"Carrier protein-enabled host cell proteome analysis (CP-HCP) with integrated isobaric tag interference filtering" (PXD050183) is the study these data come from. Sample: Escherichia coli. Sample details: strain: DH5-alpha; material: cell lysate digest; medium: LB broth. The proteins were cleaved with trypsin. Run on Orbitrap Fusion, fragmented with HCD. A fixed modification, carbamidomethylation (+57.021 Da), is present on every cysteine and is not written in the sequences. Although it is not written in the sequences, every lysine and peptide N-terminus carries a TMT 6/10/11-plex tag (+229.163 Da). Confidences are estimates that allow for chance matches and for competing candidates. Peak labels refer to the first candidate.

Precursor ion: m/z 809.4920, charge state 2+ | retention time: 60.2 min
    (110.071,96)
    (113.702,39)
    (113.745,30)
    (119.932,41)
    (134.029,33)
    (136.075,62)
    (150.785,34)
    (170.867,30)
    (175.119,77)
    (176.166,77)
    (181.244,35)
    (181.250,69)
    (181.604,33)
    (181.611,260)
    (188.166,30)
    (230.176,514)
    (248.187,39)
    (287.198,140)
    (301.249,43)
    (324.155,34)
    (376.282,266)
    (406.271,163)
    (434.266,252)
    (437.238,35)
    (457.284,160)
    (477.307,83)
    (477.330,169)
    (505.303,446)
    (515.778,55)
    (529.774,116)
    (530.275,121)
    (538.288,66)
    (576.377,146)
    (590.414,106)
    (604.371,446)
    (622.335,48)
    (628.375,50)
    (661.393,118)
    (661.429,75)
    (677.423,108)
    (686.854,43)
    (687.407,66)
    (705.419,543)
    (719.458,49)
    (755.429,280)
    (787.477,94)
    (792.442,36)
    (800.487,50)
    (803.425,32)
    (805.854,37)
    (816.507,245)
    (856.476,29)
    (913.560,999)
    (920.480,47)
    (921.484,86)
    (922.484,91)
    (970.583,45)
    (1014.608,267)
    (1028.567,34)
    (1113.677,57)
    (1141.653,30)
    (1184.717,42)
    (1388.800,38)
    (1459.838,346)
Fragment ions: 376.28 -> y1 +K, 477.33 -> y2 +T, 590.41 -> y3 +L, 719.46 -> y4 +E, 816.51 -> y5 +P, 913.56 -> y6 +P, 457.28 -> y6++, 1014.61 -> y7 +T, 1113.68 -> y8 +V, 1184.72 -> y9 +A, 287.20 -> b1 +G, 434.27 -> b2 +F, 505.30 -> b3 +A, 604.37 -> b4 +V, 705.42 -> b5 +T, 1028.57 -> b8 +PPE, 1141.65 -> b9 +L, 687.41 -> b5-H2O, 406.27 -> a2, 477.31 -> a3, 576.38 -> a4, 677.42 -> a5, 800.49 -> p-H2O++, 324.16 -> int(PPE), 538.29 -> int(PPELT)
Match: GFAVTPPELTK
Confidence in the match: 99%
Monoisotopic mass: 1616.9543 Da
Precursor error: +9.3 ppm
Matched intensity: 60%
Bonds covered: 10 of 10
Source protein: 2,3-bisphosphoglycerate-dependent phosphoglycerate mutase (gpmA, P62709)
Taxon: Escherichia coli
Precursor neutral mass: 1616.969 Da
Order not shown by the fragments: none